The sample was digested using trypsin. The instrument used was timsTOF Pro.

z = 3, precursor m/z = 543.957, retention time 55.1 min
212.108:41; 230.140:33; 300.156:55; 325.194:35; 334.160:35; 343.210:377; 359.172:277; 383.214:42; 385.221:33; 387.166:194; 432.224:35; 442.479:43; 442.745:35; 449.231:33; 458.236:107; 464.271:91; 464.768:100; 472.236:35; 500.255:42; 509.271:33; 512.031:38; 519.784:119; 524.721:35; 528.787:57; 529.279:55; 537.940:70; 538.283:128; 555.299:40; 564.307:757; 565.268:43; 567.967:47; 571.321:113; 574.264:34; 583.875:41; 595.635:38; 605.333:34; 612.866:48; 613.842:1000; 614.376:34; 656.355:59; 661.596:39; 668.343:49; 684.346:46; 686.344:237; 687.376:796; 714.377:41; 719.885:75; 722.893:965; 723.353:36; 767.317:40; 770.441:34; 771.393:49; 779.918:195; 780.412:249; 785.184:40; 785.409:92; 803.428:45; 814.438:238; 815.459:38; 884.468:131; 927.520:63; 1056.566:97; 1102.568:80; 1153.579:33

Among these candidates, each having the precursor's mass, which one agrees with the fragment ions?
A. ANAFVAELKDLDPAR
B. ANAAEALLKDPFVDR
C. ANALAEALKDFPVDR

(A)

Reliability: 99%
Assignments:
| m/z | ion |
|---|---|
| 300.16 | int VAE |
| 343.21 | y3 |
| 387.17 | b4-NH3 |
| 432.22 | int NAFV |
| 458.24 | y4 |
| 464.27 | y8++ |
| 519.78 | y9-H2O++ |
| 528.79 | y9++ |
| 538.28 | p-NH3+++ |
| 555.30 | y10-H2O++ |
| 564.31 | y10++ |
| 571.32 | y5 |
| 605.33 | y11-NH3++ |
| 613.84 | y11++ |
| 668.34 | y6-H2O |
| 684.35 | b13-NH3++ |
| 686.34 | y6 |
| 687.38 | y12++ |
| 714.38 | y13-NH3++ |
| 722.89 | y13++ |
| 771.39 | y14-NH3++ |
| 779.92 | y14++ |
| 814.44 | y7 |
| 927.52 | y8 |
| 1056.57 | y9 |